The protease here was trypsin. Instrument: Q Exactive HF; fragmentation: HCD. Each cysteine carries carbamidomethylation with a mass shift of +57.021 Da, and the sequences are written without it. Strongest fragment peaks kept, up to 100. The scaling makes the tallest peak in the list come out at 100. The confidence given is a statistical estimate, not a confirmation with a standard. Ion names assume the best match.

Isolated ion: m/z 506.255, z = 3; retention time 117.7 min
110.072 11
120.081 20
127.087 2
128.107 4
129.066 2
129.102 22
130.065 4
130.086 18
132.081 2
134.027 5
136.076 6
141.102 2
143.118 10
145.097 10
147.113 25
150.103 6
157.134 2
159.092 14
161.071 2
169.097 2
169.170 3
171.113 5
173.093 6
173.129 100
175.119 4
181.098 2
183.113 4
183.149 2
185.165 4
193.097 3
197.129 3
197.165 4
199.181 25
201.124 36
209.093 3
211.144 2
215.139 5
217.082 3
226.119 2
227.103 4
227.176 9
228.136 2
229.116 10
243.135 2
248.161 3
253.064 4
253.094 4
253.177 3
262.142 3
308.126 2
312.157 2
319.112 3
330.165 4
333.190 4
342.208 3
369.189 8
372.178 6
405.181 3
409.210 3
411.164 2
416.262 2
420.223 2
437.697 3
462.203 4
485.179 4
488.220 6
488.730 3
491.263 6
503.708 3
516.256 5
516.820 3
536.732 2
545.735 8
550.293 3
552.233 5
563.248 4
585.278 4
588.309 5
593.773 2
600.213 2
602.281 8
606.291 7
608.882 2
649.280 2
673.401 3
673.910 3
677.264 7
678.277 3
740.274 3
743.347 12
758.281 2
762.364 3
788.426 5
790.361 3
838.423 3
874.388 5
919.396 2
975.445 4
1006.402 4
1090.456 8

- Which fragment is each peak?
  110.07 imm H, 129.10 y1-H2O, 130.09 y1-NH3, 147.11 y1, 159.09 imm W, 173.13 a2, 183.11 b2-H2O, 199.18 internal LL-CO, 201.12 b2, 217.08 internal DT, 227.18 internal LL, 229.12 internal LD, 253.09 internal HD, 312.16 internal LDT-H2O, 330.17 internal LDT, 333.19 y2, 372.18 y6++, 411.16 internal HDAS, 420.22 y3, 437.70 y7++, 485.18 internal DTMH, 488.22 y8++, 491.26 y4, 536.73 y9-H2O++, 545.74 y9++, 602.28 y10++, 606.29 y5, 743.35 y6, 874.39 y7, 975.45 y8, 1090.46 y9

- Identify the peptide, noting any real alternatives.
  SLLLDTMHDASWK
Est. probability: 0.99

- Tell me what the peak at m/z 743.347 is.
  The peak at m/z 743.347 belongs to y6, i.e. the last 6 residues (HDASWK), charge 1+.

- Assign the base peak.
  The identity of the m/z 173.129 peak is a2: the first 2 residues (SL), charge 1+, minus CO.

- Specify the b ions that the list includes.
  b2.

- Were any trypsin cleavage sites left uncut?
  None were missed.